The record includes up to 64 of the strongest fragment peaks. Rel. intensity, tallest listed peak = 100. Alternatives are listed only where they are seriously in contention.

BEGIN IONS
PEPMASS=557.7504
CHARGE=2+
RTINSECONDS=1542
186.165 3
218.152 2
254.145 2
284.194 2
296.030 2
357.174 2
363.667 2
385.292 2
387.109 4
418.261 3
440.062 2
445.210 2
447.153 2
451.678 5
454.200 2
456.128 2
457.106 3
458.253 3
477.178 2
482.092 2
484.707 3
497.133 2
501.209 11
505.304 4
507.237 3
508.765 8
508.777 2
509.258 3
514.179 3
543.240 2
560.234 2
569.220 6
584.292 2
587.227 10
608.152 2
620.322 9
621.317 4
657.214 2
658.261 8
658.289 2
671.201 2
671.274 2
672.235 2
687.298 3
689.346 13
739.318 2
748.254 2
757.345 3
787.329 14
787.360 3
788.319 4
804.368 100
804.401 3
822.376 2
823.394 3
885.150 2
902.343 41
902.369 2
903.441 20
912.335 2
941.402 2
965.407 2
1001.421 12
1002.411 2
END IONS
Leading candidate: LVDS[+79.9663]DSSLAK
Match confidence: 0.98
PTMs: phosphorylation on S4
Theoretical neutral mass: 1113.4955 Da
Matched intensity: 65%
Bonds covered: 7 of 9
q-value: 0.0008
Species: Homo sapiens
Measured neutral mass: 1113.486 Da
Cleavage: one end was not made by the enzyme
Order not fixed by the main ion series: S7-L8, A9-K10
Peaks accounted for:
- 804.368: y8-H3PO4
- 902.343: y8
- 903.441: y9-H3PO4
- 787.329: y7
- 689.346: y7-H3PO4
- 1001.421: y9
- 501.209: y9++
- 620.322: y6
- 508.765: parent-H3PO4++
- 451.678: y8++
- 505.304: y5
- 418.261: y4
- 477.178: b4-H2O
- 218.152: y2

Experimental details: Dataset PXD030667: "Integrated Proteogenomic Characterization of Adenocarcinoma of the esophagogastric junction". Biological source: Homo sapiens. The peptides come from proteins digested with trypsin. For these measurements the instrument was autoflex.